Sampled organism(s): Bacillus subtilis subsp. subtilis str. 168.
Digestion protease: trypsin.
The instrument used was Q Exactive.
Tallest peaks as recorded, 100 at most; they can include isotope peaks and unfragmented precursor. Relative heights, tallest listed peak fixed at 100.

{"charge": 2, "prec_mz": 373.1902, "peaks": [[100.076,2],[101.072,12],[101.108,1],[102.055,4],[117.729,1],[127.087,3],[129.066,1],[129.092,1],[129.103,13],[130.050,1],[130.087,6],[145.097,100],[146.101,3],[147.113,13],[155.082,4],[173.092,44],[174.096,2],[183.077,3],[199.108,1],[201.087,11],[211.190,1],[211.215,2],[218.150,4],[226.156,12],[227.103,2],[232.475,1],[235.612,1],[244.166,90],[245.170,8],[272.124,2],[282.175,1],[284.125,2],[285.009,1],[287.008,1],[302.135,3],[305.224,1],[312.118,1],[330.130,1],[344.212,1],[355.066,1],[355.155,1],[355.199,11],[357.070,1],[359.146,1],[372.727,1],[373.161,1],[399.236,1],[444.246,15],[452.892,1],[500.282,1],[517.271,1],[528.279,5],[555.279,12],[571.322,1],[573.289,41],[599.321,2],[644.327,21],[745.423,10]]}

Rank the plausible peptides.
#1 TAEAEPK | 0.99

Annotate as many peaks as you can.
a2	145.097
y2	244.166
b2	173.092
y5	573.289
y6	644.327
y4	444.246
y1-H2O	129.103
y1	147.113
y5-H2O	555.279
y2-H2O	226.156
y3-H2O	355.199
internal AE	201.087
y2 iso1	245.170
y1-NH3	130.087
b2-H2O	155.082
immonium E	102.055
a2 iso1	146.101
b3	302.135
internal AE-H2O	183.077
internal AEA	272.124
b3-H2O	284.125
internal EP	227.103
b2 iso1	174.096
internal EAE-H2O	312.118
immonium K	101.108
internal EAE	330.130
internal EP-CO	199.108